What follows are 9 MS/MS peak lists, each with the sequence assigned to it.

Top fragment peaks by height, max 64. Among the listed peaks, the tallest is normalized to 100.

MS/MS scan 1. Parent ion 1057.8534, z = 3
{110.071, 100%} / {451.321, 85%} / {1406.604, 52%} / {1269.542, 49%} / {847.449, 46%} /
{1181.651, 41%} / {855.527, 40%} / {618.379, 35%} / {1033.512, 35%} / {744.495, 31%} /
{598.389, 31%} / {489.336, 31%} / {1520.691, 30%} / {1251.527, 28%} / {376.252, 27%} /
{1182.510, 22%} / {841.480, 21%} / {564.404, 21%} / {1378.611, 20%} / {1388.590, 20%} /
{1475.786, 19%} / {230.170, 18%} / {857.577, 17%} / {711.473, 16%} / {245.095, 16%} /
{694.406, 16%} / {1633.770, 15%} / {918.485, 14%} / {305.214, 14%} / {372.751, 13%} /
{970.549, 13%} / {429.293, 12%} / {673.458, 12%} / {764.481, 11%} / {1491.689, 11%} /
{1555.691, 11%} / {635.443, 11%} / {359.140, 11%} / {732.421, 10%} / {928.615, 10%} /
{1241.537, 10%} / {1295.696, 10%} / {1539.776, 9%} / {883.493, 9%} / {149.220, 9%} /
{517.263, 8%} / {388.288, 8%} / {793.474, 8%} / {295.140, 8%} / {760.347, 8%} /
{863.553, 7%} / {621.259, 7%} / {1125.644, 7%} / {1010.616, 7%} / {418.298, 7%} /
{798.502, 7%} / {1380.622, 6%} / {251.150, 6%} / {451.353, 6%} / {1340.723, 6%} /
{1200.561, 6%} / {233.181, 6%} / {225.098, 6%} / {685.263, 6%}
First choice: [+304.2071]-ALENDADC[+45.9877]SHLLPM[+15.9949]NPNDGSLFK[+304.2071] (probable, 90%)
Precursor neutral mass: 3170.538 Da
Fragment annotation:
{110.071, 100%} immonium H / {451.321, 85%} y1 / {1406.604, 52%} b10 / {1269.542, 49%} b9 / {847.449, 46%} b5 /
{1181.651, 41%} y8 / {855.527, 40%} y5 / {618.379, 35%} b3 / {1033.512, 35%} b7 / {744.495, 31%} unknown /
{598.389, 31%} y2 / {489.336, 31%} b2 / {1520.691, 30%} unknown / {1251.527, 28%} b9-H2O / {376.252, 27%} b1 /
{1182.510, 22%} b8 / {841.480, 21%} unknown / {564.404, 21%} unknown / {1378.611, 20%} a10 / {1388.590, 20%} b10-H2O /
{1475.786, 19%} y11-CH4SO / {230.170, 18%} unknown / {857.577, 17%} unknown / {711.473, 16%} y3 / {245.095, 16%} int(PM[+15.9949]) /
{694.406, 16%} unknown / {1633.770, 15%} unknown / {918.485, 14%} b6 / {305.214, 14%} cleaved tag / {372.751, 13%} unknown /
{970.549, 13%} y6 / {429.293, 12%} unknown / {673.458, 12%} unknown / {764.481, 11%} unknown / {1491.689, 11%} unknown /
{1555.691, 11%} unknown / {635.443, 11%} unknown / {359.140, 11%} int(PM[+15.9949]N) / {732.421, 10%} b4 / {928.615, 10%} unknown /
{1241.537, 10%} unknown / {1295.696, 10%} y9 / {1539.776, 9%} y11 / {883.493, 9%} unknown / {149.220, 9%} unknown /
{517.263, 8%} unknown / {388.288, 8%} unknown / {793.474, 8%} unknown / {295.140, 8%} unknown / {760.347, 8%} b11(2+) /
{863.553, 7%} unknown / {621.259, 7%} unknown / {1125.644, 7%} unknown / {1010.616, 7%} unknown / {418.298, 7%} unknown /
{798.502, 7%} y4 / {1380.622, 6%} unknown / {251.150, 6%} int(HL) / {451.353, 6%} unknown / {1340.723, 6%} unknown /
{1200.561, 6%} unknown / {233.181, 6%} unknown / {225.098, 6%} int(SH) / {685.263, 6%} int(PM[+15.9949]NPND)

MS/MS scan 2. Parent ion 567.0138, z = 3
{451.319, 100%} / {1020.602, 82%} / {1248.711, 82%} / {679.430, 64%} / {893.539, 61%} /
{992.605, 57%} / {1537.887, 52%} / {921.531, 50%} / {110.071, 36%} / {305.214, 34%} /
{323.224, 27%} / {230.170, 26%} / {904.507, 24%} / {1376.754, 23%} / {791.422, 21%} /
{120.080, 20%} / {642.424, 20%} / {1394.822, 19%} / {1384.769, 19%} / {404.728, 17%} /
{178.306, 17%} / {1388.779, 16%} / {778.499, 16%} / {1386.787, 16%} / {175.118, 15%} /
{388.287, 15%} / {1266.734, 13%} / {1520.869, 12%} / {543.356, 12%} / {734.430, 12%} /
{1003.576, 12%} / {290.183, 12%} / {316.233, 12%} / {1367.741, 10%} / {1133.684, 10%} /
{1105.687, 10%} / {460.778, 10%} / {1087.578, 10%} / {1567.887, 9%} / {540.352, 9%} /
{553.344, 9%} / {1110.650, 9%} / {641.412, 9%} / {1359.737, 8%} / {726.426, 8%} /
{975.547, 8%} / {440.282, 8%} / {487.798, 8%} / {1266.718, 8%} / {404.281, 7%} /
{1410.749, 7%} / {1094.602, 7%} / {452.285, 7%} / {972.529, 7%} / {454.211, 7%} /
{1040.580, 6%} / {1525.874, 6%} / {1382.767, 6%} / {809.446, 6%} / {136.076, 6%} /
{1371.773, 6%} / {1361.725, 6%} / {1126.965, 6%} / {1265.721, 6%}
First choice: [+304.2071]-RVVC[+45.9877]LVLDK[+304.2071] (probable, 90%)
Precursor neutral mass: 1698.020 Da
Fragment annotation:
{451.319, 100%} y1 / {1020.602, 82%} b6 / {1248.711, 82%} b8 / {679.430, 64%} y3 / {893.539, 61%} a5 /
{992.605, 57%} a6 / {1537.887, 52%} unknown / {921.531, 50%} b5 / {110.071, 36%} unknown / {305.214, 34%} cleaved tag /
{323.224, 27%} unknown / {230.170, 26%} unknown / {904.507, 24%} b5-NH3 / {1376.754, 23%} unknown / {791.422, 21%} b4-NH3 /
{120.080, 20%} unknown / {642.424, 20%} b3-NH3 / {1394.822, 19%} unknown / {1384.769, 19%} unknown / {404.728, 17%} b4(2+) /
{178.306, 17%} unknown / {1388.779, 16%} unknown / {778.499, 16%} y4 / {1386.787, 16%} unknown / {175.118, 15%} unknown /
{388.287, 15%} unknown / {1266.734, 13%} unknown / {1520.869, 12%} unknown / {543.356, 12%} b2-NH3 / {734.430, 12%} unknown /
{1003.576, 12%} b6-NH3 / {290.183, 12%} unknown / {316.233, 12%} unknown / {1367.741, 10%} unknown / {1133.684, 10%} b7 /
{1105.687, 10%} a7 / {460.778, 10%} unknown / {1087.578, 10%} unknown / {1567.887, 9%} unknown / {540.352, 9%} unknown /
{553.344, 9%} unknown / {1110.650, 9%} unknown / {641.412, 9%} unknown / {1359.737, 8%} unknown / {726.426, 8%} unknown /
{975.547, 8%} unknown / {440.282, 8%} unknown / {487.798, 8%} unknown / {1266.718, 8%} unknown / {404.281, 7%} unknown /
{1410.749, 7%} unknown / {1094.602, 7%} unknown / {452.285, 7%} unknown / {972.529, 7%} unknown / {454.211, 7%} unknown /
{1040.580, 6%} y6 / {1525.874, 6%} unknown / {1382.767, 6%} unknown / {809.446, 6%} unknown / {136.076, 6%} unknown /
{1371.773, 6%} unknown / {1361.725, 6%} unknown / {1126.965, 6%} unknown / {1265.721, 6%} unknown

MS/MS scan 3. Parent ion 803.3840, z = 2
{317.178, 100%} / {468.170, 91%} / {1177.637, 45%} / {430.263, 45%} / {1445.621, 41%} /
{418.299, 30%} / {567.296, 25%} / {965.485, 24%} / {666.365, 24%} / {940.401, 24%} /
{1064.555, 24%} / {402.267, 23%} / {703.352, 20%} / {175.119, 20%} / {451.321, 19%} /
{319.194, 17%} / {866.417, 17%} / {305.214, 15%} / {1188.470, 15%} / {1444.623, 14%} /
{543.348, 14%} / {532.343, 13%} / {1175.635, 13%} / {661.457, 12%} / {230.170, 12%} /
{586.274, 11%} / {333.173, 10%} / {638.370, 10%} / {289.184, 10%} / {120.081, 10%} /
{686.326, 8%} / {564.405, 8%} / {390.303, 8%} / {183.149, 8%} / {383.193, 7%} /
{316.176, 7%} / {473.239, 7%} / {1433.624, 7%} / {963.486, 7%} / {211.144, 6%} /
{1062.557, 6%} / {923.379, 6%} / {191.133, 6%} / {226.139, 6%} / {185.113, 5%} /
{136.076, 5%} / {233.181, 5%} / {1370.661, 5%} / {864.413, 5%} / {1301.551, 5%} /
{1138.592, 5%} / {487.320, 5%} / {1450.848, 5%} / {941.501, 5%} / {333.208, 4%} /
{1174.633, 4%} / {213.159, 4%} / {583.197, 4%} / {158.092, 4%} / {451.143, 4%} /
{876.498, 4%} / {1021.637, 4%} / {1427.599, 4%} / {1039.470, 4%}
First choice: [+304.2071]-LC[+45.9877]VPLFDGSC[+45.9877]R (probable, 90%)
Precursor neutral mass: 1604.753 Da
Fragment annotation:
{317.178, 100%} unknown / {468.170, 91%} y4 / {1177.637, 45%} unknown / {430.263, 45%} unknown / {1445.621, 41%} unknown /
{418.299, 30%} b1 / {567.296, 25%} b2 / {965.485, 24%} unknown / {666.365, 24%} b3 / {940.401, 24%} y8 /
{1064.555, 24%} unknown / {402.267, 23%} unknown / {703.352, 20%} unknown / {175.119, 20%} y1 / {451.321, 19%} unknown /
{319.194, 17%} unknown / {866.417, 17%} unknown / {305.214, 15%} cleaved tag / {1188.470, 15%} y10 / {1444.623, 14%} unknown /
{543.348, 14%} unknown / {532.343, 13%} unknown / {1175.635, 13%} unknown / {661.457, 12%} unknown / {230.170, 12%} unknown /
{586.274, 11%} unknown / {333.173, 10%} unknown / {638.370, 10%} a3 / {289.184, 10%} unknown / {120.081, 10%} immonium F /
{686.326, 8%} unknown / {564.405, 8%} unknown / {390.303, 8%} a1 / {183.149, 8%} unknown / {383.193, 7%} unknown /
{316.176, 7%} unknown / {473.239, 7%} int(PLFD) / {1433.624, 7%} unknown / {963.486, 7%} unknown / {211.144, 6%} unknown /
{1062.557, 6%} unknown / {923.379, 6%} y8-NH3 / {191.133, 6%} unknown / {226.139, 6%} unknown / {185.113, 5%} unknown /
{136.076, 5%} unknown / {233.181, 5%} unknown / {1370.661, 5%} unknown / {864.413, 5%} unknown / {1301.551, 5%} unknown /
{1138.592, 5%} b7 / {487.320, 5%} unknown / {1450.848, 5%} unknown / {941.501, 5%} unknown / {333.208, 4%} unknown /
{1174.633, 4%} unknown / {213.159, 4%} unknown / {583.197, 4%} y5 / {158.092, 4%} y1-NH3 / {451.143, 4%} y4-NH3 /
{876.498, 4%} b5 / {1021.637, 4%} unknown / {1427.599, 4%} unknown / {1039.470, 4%} y9

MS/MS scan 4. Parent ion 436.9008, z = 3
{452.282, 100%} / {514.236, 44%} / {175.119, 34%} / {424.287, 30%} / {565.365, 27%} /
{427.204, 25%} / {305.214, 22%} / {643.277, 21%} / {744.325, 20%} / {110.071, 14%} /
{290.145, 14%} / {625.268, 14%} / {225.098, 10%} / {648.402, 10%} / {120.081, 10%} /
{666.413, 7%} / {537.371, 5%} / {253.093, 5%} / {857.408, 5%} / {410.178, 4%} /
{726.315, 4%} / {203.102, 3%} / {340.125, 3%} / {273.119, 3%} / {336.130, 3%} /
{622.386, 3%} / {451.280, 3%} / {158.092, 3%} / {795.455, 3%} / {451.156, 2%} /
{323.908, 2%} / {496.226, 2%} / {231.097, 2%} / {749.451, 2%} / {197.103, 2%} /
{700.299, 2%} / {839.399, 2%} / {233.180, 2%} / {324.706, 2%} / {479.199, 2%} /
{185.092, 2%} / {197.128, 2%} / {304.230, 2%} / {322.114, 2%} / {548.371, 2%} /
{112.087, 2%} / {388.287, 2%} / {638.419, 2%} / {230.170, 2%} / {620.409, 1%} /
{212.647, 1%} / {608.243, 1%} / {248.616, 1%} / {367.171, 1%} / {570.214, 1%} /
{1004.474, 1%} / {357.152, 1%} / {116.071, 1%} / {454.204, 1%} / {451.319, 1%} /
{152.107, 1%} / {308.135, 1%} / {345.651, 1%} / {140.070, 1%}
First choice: (tmtpro)-FLTESHDR (secure, 99%)
Theoretical neutral mass: 1307.6795 Da; Cleavages seen: 7 of 7; Precursor neutral mass: 1307.681 Da
Fragment annotation:
{452.282, 100%} b1 / {514.236, 44%} y4 / {175.119, 34%} y1 / {424.287, 30%} a1 / {565.365, 27%} b2 /
{427.204, 25%} y3 / {305.214, 22%} cleaved tag / {643.277, 21%} y5 / {744.325, 20%} y6 / {110.071, 14%} immonium H /
{290.145, 14%} y2 / {625.268, 14%} y5-H2O / {225.098, 10%} int(SH) / {648.402, 10%} b3-H2O / {120.081, 10%} immonium F /
{666.413, 7%} b3 / {537.371, 5%} a2 / {253.093, 5%} int(HD) / {857.408, 5%} y7 / {410.178, 4%} y3-NH3 /
{726.315, 4%} y6-H2O / {203.102, 3%} int(TE-CO) / {340.125, 3%} int(SHD) / {273.119, 3%} y2-NH3 / {336.130, 3%} unknown /
{622.386, 3%} unknown / {451.280, 3%} unknown / {158.092, 3%} y1-NH3 / {795.455, 3%} b4 / {451.156, 2%} unknown /
{323.908, 2%} unknown / {496.226, 2%} y4-H2O / {231.097, 2%} int(TE) / {749.451, 2%} unknown / {197.103, 2%} int(SH-CO) /
{700.299, 2%} unknown / {839.399, 2%} y7-H2O / {233.180, 2%} unknown / {324.706, 2%} unknown / {479.199, 2%} unknown /
{185.092, 2%} unknown / {197.128, 2%} unknown / {304.230, 2%} unknown / {322.114, 2%} int(SHD-H2O) / {548.371, 2%} unknown /
{112.087, 2%} immonium R-NH3 / {388.287, 2%} unknown / {638.419, 2%} a3 / {230.170, 2%} unknown / {620.409, 1%} unknown /
{212.647, 1%} unknown / {608.243, 1%} unknown / {248.616, 1%} y4-H2O(2+) / {367.171, 1%} unknown / {570.214, 1%} unknown /
{1004.474, 1%} unknown / {357.152, 1%} unknown / {116.071, 1%} unknown / {454.204, 1%} unknown / {451.319, 1%} unknown /
{152.107, 1%} unknown / {308.135, 1%} unknown / {345.651, 1%} unknown / {140.070, 1%} unknown

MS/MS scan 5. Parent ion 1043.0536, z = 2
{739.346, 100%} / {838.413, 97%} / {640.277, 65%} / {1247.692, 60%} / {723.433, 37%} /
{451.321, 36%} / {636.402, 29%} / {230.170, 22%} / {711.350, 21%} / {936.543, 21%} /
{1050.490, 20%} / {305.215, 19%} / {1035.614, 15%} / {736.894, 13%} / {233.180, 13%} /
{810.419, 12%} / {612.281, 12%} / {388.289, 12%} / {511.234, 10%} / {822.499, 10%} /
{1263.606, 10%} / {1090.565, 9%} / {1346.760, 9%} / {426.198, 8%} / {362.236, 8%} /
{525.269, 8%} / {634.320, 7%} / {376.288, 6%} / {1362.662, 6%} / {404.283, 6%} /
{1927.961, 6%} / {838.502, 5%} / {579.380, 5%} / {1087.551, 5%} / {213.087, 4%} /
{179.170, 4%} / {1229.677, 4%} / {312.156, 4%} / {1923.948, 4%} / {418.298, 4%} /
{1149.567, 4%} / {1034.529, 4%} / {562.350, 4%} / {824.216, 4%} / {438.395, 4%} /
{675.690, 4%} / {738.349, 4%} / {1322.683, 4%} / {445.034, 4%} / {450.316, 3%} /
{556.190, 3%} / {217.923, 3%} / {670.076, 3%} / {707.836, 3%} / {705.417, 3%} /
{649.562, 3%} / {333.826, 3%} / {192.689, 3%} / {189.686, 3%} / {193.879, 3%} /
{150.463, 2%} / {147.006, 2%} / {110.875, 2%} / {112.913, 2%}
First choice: [+304.2071]-GC[+45.9877]EVVPDVNVSGQK[+304.2071] (probable, 90%)
Precursor neutral mass: 2084.093 Da
Fragment annotation:
{739.346, 100%} b4 / {838.413, 97%} b5 / {640.277, 65%} b3 / {1247.692, 60%} y9 / {723.433, 37%} y4 /
{451.321, 36%} y1 / {636.402, 29%} y3 / {230.170, 22%} unknown / {711.350, 21%} a4 / {936.543, 21%} y6 /
{1050.490, 20%} b7 / {305.215, 19%} cleaved tag / {1035.614, 15%} y7 / {736.894, 13%} unknown / {233.180, 13%} unknown /
{810.419, 12%} a5 / {612.281, 12%} a3 / {388.289, 12%} unknown / {511.234, 10%} b2 / {822.499, 10%} y5 /
{1263.606, 10%} b9 / {1090.565, 9%} unknown / {1346.760, 9%} y10 / {426.198, 8%} int(PDVN) / {362.236, 8%} b1 /
{525.269, 8%} int(PDVNV) / {634.320, 7%} unknown / {376.288, 6%} unknown / {1362.662, 6%} b10 / {404.283, 6%} unknown /
{1927.961, 6%} unknown / {838.502, 5%} unknown / {579.380, 5%} y2 / {1087.551, 5%} unknown / {213.087, 4%} int(PD) /
{179.170, 4%} unknown / {1229.677, 4%} y9-H2O / {312.156, 4%} int(VPD) / {1923.948, 4%} unknown / {418.298, 4%} unknown /
{1149.567, 4%} b8 / {1034.529, 4%} unknown / {562.350, 4%} y2-NH3 / {824.216, 4%} unknown / {438.395, 4%} unknown /
{675.690, 4%} unknown / {738.349, 4%} unknown / {1322.683, 4%} unknown / {445.034, 4%} unknown / {450.316, 3%} unknown /
{556.190, 3%} unknown / {217.923, 3%} unknown / {670.076, 3%} unknown / {707.836, 3%} unknown / {705.417, 3%} y4-H2O /
{649.562, 3%} unknown / {333.826, 3%} unknown / {192.689, 3%} unknown / {189.686, 3%} unknown / {193.879, 3%} unknown /
{150.463, 2%} unknown / {147.006, 2%} unknown / {110.875, 2%} unknown / {112.913, 2%} unknown

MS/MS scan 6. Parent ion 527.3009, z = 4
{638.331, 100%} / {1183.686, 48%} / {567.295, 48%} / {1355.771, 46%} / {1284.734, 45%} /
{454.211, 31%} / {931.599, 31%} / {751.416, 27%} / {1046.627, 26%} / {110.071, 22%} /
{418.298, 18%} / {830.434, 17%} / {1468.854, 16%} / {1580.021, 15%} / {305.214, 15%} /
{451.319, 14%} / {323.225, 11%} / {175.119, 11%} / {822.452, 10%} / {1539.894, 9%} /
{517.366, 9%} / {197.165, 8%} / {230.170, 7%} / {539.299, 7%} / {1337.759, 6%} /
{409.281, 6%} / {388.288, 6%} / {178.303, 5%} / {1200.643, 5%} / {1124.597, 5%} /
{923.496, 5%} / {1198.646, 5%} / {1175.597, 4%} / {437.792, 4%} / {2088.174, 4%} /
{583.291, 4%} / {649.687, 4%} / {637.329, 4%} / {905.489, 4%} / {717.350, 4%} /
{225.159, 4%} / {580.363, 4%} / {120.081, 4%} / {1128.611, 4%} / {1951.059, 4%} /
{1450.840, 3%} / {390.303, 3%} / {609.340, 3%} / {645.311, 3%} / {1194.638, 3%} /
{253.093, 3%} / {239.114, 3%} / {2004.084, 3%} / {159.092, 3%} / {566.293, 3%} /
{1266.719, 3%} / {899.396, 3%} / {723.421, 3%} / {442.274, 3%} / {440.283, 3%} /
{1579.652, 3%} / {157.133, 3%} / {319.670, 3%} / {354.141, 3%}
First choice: [+304.2071]-C[+45.9877]LALATHDNPLK[+304.2071]R (probable, 90%)
Precursor neutral mass: 2105.174 Da
Fragment annotation:
{638.331, 100%} b3 / {1183.686, 48%} y7 / {567.295, 48%} b2 / {1355.771, 46%} y9 / {1284.734, 45%} y8 /
{454.211, 31%} b1 / {931.599, 31%} y5 / {751.416, 27%} b4 / {1046.627, 26%} y6 / {110.071, 22%} immonium H /
{418.298, 18%} unknown / {830.434, 17%} unknown / {1468.854, 16%} y10 / {1580.021, 15%} unknown / {305.214, 15%} cleaved tag /
{451.319, 14%} unknown / {323.225, 11%} unknown / {175.119, 11%} y1 / {822.452, 10%} b5 / {1539.894, 9%} y11 /
{517.366, 9%} unknown / {197.165, 8%} unknown / {230.170, 7%} unknown / {539.299, 7%} a2 / {1337.759, 6%} y9-H2O /
{409.281, 6%} y4(2+) / {388.288, 6%} unknown / {178.303, 5%} unknown / {1200.643, 5%} unknown / {1124.597, 5%} unknown /
{923.496, 5%} b6 / {1198.646, 5%} unknown / {1175.597, 4%} unknown / {437.792, 4%} unknown / {2088.174, 4%} unknown /
{583.291, 4%} unknown / {649.687, 4%} unknown / {637.329, 4%} unknown / {905.489, 4%} b6-H2O / {717.350, 4%} unknown /
{225.159, 4%} unknown / {580.363, 4%} unknown / {120.081, 4%} unknown / {1128.611, 4%} unknown / {1951.059, 4%} unknown /
{1450.840, 3%} y10-H2O / {390.303, 3%} unknown / {609.340, 3%} unknown / {645.311, 3%} unknown / {1194.638, 3%} unknown /
{253.093, 3%} int(HD) / {239.114, 3%} int(TH) / {2004.084, 3%} unknown / {159.092, 3%} unknown / {566.293, 3%} unknown /
{1266.719, 3%} y8-H2O / {899.396, 3%} unknown / {723.421, 3%} a4 / {442.274, 3%} unknown / {440.283, 3%} unknown /
{1579.652, 3%} unknown / {157.133, 3%} unknown / {319.670, 3%} unknown / {354.141, 3%} int(THD)

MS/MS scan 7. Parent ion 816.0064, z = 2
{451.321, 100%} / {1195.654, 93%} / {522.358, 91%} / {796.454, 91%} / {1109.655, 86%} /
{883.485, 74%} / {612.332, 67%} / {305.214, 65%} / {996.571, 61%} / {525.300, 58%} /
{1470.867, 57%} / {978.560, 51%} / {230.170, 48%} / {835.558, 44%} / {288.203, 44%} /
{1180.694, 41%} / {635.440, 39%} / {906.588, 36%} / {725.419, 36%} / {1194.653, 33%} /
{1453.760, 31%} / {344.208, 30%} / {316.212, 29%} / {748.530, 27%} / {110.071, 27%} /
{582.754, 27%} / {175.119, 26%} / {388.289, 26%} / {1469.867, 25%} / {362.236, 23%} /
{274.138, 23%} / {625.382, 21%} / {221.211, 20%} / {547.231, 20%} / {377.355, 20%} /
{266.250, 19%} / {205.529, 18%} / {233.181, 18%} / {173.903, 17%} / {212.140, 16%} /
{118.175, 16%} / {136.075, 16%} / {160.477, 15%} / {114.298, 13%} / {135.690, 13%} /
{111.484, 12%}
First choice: (tmtpro)-GYSLASLLAK(tmtpro) (secure, 99%)
Theoretical neutral mass: 1629.9951 Da; Cleavages seen: 9 of 9; Precursor neutral mass: 1629.998 Da
Fragment annotation:
{451.321, 100%} y1 / {1195.654, 93%} unknown / {522.358, 91%} y2 / {796.454, 91%} b5 / {1109.655, 86%} b8 /
{883.485, 74%} b6 / {612.332, 67%} b3 / {305.214, 65%} cleaved tag / {996.571, 61%} b7 / {525.300, 58%} b2 /
{1470.867, 57%} unknown / {978.560, 51%} b7-H2O / {230.170, 48%} unknown / {835.558, 44%} y5 / {288.203, 44%} unknown /
{1180.694, 41%} b9 / {635.440, 39%} y3 / {906.588, 36%} y6 / {725.419, 36%} b4 / {1194.653, 33%} unknown /
{1453.760, 31%} unknown / {344.208, 30%} unknown / {316.212, 29%} unknown / {748.530, 27%} y4 / {110.071, 27%} unknown /
{582.754, 27%} unknown / {175.119, 26%} unknown / {388.289, 26%} unknown / {1469.867, 25%} unknown / {362.236, 23%} b1 /
{274.138, 23%} unknown / {625.382, 21%} unknown / {221.211, 20%} unknown / {547.231, 20%} unknown / {377.355, 20%} unknown /
{266.250, 19%} unknown / {205.529, 18%} unknown / {233.181, 18%} unknown / {173.903, 17%} unknown / {212.140, 16%} unknown /
{118.175, 16%} unknown / {136.075, 16%} immonium Y / {160.477, 15%} unknown / {114.298, 13%} unknown / {135.690, 13%} unknown /
{111.484, 12%} unknown

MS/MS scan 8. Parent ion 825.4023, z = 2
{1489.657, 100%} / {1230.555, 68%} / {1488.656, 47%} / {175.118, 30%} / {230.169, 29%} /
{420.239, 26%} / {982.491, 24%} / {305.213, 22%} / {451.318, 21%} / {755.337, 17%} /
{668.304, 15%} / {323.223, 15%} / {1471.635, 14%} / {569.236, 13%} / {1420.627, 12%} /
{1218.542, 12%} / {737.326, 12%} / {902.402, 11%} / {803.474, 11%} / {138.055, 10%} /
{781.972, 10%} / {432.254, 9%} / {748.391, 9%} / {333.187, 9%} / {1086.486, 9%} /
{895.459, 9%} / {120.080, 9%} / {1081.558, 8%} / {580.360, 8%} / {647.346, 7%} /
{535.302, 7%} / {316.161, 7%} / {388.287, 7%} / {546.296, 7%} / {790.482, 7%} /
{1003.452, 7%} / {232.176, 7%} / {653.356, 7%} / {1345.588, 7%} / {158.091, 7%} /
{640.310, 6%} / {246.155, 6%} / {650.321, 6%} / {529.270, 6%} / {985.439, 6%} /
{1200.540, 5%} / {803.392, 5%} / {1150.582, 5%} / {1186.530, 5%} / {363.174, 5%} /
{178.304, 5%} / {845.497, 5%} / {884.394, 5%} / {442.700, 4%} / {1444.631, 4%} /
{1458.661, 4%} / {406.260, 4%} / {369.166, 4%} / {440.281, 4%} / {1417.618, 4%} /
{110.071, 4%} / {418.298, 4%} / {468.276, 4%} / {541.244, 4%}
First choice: [+304.2071]-DC[+45.9877]VSFTTNVSAR (probable, 90%)
Precursor neutral mass: 1648.790 Da
Fragment annotation:
{1489.657, 100%} unknown / {1230.555, 68%} y11 / {1488.656, 47%} unknown / {175.118, 30%} y1 / {230.169, 29%} unknown /
{420.239, 26%} b1 / {982.491, 24%} y9 / {305.213, 22%} cleaved tag / {451.318, 21%} unknown / {755.337, 17%} b4 /
{668.304, 15%} b3 / {323.223, 15%} unknown / {1471.635, 14%} unknown / {569.236, 13%} b2 / {1420.627, 12%} unknown /
{1218.542, 12%} b8 / {737.326, 12%} b4-H2O / {902.402, 11%} b5 / {803.474, 11%} unknown / {138.055, 10%} unknown /
{781.972, 10%} unknown / {432.254, 9%} y4 / {748.391, 9%} y7 / {333.187, 9%} y3 / {1086.486, 9%} b7-H2O /
{895.459, 9%} y8 / {120.080, 9%} immonium F / {1081.558, 8%} y10 / {580.360, 8%} unknown / {647.346, 7%} y6 /
{535.302, 7%} unknown / {316.161, 7%} y3-NH3 / {388.287, 7%} unknown / {546.296, 7%} y5 / {790.482, 7%} unknown /
{1003.452, 7%} b6 / {232.176, 7%} unknown / {653.356, 7%} unknown / {1345.588, 7%} unknown / {158.091, 7%} y1-NH3 /
{640.310, 6%} a3 / {246.155, 6%} y2 / {650.321, 6%} unknown / {529.270, 6%} y5-NH3 / {985.439, 6%} b6-H2O /
{1200.540, 5%} b8-H2O / {803.392, 5%} unknown / {1150.582, 5%} unknown / {1186.530, 5%} unknown / {363.174, 5%} unknown /
{178.304, 5%} unknown / {845.497, 5%} unknown / {884.394, 5%} b5-H2O / {442.700, 4%} unknown / {1444.631, 4%} unknown /
{1458.661, 4%} b11-NH3 / {406.260, 4%} unknown / {369.166, 4%} unknown / {440.281, 4%} unknown / {1417.618, 4%} unknown /
{110.071, 4%} unknown / {418.298, 4%} unknown / {468.276, 4%} unknown / {541.244, 4%} a2

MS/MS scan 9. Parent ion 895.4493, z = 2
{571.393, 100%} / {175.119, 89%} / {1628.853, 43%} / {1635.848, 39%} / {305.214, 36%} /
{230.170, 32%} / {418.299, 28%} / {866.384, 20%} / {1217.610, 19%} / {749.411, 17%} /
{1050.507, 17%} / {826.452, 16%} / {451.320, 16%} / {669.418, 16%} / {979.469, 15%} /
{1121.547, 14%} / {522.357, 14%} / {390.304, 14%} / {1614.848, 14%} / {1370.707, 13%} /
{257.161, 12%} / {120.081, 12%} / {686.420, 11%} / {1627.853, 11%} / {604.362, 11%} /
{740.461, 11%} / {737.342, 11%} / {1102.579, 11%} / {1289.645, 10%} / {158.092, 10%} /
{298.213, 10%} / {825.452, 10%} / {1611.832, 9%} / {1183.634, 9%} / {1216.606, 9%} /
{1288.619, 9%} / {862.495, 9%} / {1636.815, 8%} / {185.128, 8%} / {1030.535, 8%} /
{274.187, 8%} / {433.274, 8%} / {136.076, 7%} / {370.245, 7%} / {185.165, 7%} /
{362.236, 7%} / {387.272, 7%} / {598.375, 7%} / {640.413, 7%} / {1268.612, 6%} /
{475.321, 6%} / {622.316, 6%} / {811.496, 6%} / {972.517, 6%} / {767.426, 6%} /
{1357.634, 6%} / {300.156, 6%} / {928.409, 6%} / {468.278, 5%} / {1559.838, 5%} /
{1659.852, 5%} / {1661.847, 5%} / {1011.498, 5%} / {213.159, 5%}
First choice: [+304.2071]-GATTNIC[+45.9877]YNVLDR (probable, 90%)
Precursor neutral mass: 1788.884 Da
Fragment annotation:
{571.393, 100%} unknown / {175.119, 89%} y1 / {1628.853, 43%} unknown / {1635.848, 39%} unknown / {305.214, 36%} cleaved tag /
{230.170, 32%} unknown / {418.299, 28%} unknown / {866.384, 20%} unknown / {1217.610, 19%} unknown / {749.411, 17%} b5 /
{1050.507, 17%} unknown / {826.452, 16%} unknown / {451.320, 16%} unknown / {669.418, 16%} unknown / {979.469, 15%} unknown /
{1121.547, 14%} unknown / {522.357, 14%} unknown / {390.304, 14%} unknown / {1614.848, 14%} unknown / {1370.707, 13%} unknown /
{257.161, 12%} unknown / {120.081, 12%} unknown / {686.420, 11%} unknown / {1627.853, 11%} unknown / {604.362, 11%} unknown /
{740.461, 11%} unknown / {737.342, 11%} unknown / {1102.579, 11%} unknown / {1289.645, 10%} unknown / {158.092, 10%} y1-NH3 /
{298.213, 10%} unknown / {825.452, 10%} unknown / {1611.832, 9%} unknown / {1183.634, 9%} unknown / {1216.606, 9%} unknown /
{1288.619, 9%} b9 / {862.495, 9%} b6 / {1636.815, 8%} unknown / {185.128, 8%} unknown / {1030.535, 8%} unknown /
{274.187, 8%} unknown / {433.274, 8%} b2 / {136.076, 7%} immonium Y / {370.245, 7%} unknown / {185.165, 7%} unknown /
{362.236, 7%} b1 / {387.272, 7%} unknown / {598.375, 7%} unknown / {640.413, 7%} unknown / {1268.612, 6%} unknown /
{475.321, 6%} unknown / {622.316, 6%} unknown / {811.496, 6%} unknown / {972.517, 6%} unknown / {767.426, 6%} unknown /
{1357.634, 6%} y11 / {300.156, 6%} unknown / {928.409, 6%} y7 / {468.278, 5%} unknown / {1559.838, 5%} unknown /
{1659.852, 5%} unknown / {1661.847, 5%} unknown / {1011.498, 5%} b7 / {213.159, 5%} unknown

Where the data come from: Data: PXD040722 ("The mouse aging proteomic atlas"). Biological source: Mus musculus. Proteins were proteolysed with trypsin. Instrument | Orbitrap Fusion Lumos.